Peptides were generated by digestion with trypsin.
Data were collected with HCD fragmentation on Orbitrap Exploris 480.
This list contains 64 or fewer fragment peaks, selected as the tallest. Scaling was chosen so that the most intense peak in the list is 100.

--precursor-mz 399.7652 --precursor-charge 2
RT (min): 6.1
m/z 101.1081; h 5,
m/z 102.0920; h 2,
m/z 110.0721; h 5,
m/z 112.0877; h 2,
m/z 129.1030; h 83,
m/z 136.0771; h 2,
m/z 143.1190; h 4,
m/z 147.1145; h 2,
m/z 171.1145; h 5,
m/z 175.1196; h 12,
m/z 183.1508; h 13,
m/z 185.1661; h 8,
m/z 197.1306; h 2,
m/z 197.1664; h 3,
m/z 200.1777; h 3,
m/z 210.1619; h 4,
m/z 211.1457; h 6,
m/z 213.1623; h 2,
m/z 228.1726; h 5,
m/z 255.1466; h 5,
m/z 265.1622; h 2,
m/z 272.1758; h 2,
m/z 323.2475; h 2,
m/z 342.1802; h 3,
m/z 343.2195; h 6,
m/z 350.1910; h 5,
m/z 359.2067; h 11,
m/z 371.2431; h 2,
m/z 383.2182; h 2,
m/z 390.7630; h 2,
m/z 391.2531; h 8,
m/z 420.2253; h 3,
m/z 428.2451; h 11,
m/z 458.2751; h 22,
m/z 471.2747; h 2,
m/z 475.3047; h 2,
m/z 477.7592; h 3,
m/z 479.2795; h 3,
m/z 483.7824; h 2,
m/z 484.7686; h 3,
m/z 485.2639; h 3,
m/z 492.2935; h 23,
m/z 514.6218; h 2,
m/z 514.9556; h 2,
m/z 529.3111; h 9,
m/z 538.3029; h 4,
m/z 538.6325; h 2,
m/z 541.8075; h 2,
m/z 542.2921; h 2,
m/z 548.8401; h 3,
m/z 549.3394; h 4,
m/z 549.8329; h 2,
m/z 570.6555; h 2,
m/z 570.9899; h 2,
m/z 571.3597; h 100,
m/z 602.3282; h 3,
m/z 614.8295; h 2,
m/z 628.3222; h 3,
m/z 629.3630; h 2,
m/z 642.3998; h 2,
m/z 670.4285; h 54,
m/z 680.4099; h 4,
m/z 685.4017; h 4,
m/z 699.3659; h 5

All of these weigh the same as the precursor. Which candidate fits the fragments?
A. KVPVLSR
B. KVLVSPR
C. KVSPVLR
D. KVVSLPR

B, that is, KVLVSPR. b and y ions that find a matching peak: 4 for A, 7 for B, 4 for C and 5 for D.

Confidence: 0.99
What each peak is:
y1 175.1196
y2 272.1758
y3 359.2067
y4 458.2751
y5 571.3597
y6 670.4285
b2 228.1726
y2-NH3 255.1466
y3-NH3 342.1802
b2-H2O 210.1619
b2-NH3 211.1457
b3-H2O 323.2475
a1 101.1081
a2 200.1777
precursor-H2O++ 390.7630
precursor-NH3++ 391.2531
int(VL-CO) 185.1661
int(VL) 213.1623
imm. R-NH3 112.0877